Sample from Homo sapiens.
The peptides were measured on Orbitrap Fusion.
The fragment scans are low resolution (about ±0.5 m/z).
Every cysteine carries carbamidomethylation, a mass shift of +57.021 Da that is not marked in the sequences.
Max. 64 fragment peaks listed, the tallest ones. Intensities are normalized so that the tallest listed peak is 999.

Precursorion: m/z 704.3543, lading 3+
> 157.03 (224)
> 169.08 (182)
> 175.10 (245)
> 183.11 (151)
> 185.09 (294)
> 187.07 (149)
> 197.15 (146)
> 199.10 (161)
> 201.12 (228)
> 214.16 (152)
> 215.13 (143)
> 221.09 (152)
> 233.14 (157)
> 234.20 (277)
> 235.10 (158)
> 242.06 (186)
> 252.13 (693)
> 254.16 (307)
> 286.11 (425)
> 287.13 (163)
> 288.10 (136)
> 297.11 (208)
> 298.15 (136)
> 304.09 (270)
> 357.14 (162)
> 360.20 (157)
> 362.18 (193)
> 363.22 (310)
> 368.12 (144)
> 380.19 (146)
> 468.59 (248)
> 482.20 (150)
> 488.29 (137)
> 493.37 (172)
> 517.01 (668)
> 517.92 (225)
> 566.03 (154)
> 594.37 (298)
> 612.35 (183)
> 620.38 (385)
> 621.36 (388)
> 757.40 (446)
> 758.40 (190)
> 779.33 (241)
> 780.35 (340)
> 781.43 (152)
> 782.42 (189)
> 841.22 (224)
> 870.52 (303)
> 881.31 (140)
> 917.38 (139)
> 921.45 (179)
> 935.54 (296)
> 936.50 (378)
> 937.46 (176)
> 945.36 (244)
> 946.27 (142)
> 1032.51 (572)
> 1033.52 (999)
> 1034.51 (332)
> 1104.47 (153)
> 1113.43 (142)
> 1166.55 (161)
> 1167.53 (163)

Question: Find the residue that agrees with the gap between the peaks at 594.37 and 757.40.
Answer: Peak-to-peak difference 163.03; matches tyrosine (Y), residue mass 163.06.

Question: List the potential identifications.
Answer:
  YGM[Oxidation]NPHQTPAQLYTLQPK[Label:13C(6)15N(2)], probability 0.99

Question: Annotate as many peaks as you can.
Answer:
* 221.09 = b2+
* 252.13 = y2+
* 362.18 = y3-H2O+
* 363.22 = y3-NH3+
* 368.12 = b3+
* 380.19 = y3+
* 482.20 = b4+
* 493.37 = y4+
* 594.37 = y5+
* 612.35 = b11-H2O++
* 621.36 = b11++
* 757.40 = y6+
* 758.40 = y6+ 13C
* 870.52 = y7+
* 917.38 = a8+
* 921.45 = b16-H2O++
* 945.36 = b8+
* 946.27 = b8+ 13C
* 1113.43 = b10+
* 1166.55 = y10+

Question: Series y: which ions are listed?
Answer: y2, y3, y4, y5, y6, y7 and y10.

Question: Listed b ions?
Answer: b2, b3, b4, b8, b10 and b11.

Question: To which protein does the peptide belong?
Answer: Bifunctional purine biosynthesis protein ATIC (ATIC, P31939), residues 208 to 225.